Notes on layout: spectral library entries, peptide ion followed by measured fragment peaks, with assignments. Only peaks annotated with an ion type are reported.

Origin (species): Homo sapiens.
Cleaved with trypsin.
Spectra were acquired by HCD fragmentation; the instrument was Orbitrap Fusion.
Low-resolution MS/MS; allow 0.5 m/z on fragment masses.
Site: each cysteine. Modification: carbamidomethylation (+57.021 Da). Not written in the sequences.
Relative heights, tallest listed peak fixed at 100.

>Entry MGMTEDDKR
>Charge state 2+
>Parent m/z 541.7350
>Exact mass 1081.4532
m/z (Th)|RelativeIntensity|assignment
161.1|27|a(2)
175.1|65|y(1)
189.1|55|b(2)
303.1|93|y(2)
320.2|19|b(3)
382.4|19|y(6)++
418.2|31|y(3)
532.6|58|precursor-H2O++
662.5|48|y(5)
763.4|100|y(6)
764.4|37|y(6) iso1
894.5|32|y(7)
951.4|74|y(8)
952.5|52|y(8) iso1
Certainty: 0.99